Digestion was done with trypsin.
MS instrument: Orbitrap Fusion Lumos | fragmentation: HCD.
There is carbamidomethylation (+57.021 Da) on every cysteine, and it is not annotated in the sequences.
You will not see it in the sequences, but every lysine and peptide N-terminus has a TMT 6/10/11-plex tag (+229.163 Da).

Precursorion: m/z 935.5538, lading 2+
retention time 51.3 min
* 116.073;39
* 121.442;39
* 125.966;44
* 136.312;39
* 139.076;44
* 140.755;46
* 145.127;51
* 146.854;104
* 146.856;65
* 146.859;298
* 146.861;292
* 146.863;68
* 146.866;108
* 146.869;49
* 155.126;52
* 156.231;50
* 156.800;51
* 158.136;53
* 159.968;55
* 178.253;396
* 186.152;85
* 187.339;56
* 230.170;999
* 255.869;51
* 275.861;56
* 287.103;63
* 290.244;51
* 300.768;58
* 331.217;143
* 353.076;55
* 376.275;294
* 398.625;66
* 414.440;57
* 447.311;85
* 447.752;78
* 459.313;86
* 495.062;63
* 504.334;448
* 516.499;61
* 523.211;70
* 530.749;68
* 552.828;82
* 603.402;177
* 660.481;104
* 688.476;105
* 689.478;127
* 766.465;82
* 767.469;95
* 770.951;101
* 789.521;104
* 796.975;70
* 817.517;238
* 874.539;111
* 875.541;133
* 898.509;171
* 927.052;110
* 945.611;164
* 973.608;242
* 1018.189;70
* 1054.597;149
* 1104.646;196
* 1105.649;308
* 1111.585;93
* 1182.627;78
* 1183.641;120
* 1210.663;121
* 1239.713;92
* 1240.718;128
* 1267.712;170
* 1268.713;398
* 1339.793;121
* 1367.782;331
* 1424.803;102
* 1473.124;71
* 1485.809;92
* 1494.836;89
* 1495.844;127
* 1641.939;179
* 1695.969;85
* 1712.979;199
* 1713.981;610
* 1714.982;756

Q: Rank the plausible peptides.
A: TKEGVMYVGAK
Posterior probability: 0.99

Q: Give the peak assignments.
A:
tag ion	230.170
b1	331.217
y1	376.275
y2	447.311
y3	504.334
b6^2+	552.828
y4	603.402
a2	660.481
b2	688.476
y5	766.465
a3	789.521
b3	817.517
b4	874.539
a5	945.611
b5	973.608
b6	1104.646
y9	1182.627
a7	1239.713
a7 iso1	1240.718
b7	1267.712
b10	1494.836
b10 iso1	1495.844

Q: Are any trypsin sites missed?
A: Yes: after K2 (1 in all).